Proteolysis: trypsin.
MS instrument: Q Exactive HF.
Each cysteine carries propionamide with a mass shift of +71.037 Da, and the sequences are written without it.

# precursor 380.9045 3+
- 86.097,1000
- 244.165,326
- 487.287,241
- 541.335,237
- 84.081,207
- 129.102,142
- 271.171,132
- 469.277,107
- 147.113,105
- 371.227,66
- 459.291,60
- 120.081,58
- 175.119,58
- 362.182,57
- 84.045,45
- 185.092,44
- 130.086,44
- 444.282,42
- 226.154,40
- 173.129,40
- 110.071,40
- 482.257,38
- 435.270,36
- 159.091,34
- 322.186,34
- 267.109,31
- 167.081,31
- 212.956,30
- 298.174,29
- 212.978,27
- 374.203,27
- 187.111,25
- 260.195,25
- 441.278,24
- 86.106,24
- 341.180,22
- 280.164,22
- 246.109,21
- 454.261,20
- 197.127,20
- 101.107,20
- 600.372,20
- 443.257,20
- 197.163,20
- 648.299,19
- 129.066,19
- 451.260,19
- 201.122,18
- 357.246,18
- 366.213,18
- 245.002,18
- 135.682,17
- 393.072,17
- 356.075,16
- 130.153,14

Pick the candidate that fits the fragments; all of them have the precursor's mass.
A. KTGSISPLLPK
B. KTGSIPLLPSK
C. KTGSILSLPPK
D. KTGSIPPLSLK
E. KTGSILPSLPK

E

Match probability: 0.99
Assigned peaks: 84.081: imm. K-NH3; 86.097: imm. L/I; 101.107: a1; 129.102: y1-H2O; 130.086: y1-NH3; 147.113: y1; 167.081: PS-H2O internal; 173.129: SI-CO internal; 185.092: PS internal; 201.122: SI internal; 226.154: y2-H2O; 244.165: y2; 246.109: TGS internal; 271.171: y5++; 280.164: LPS-H2O internal; 298.174: LPS internal; 357.246: y3; 371.227: GSIL internal; 374.203: b4; 444.282: y4; 459.291: a5; 469.277: b5-H2O; 487.287: b5; 541.335: y5; 600.372: b6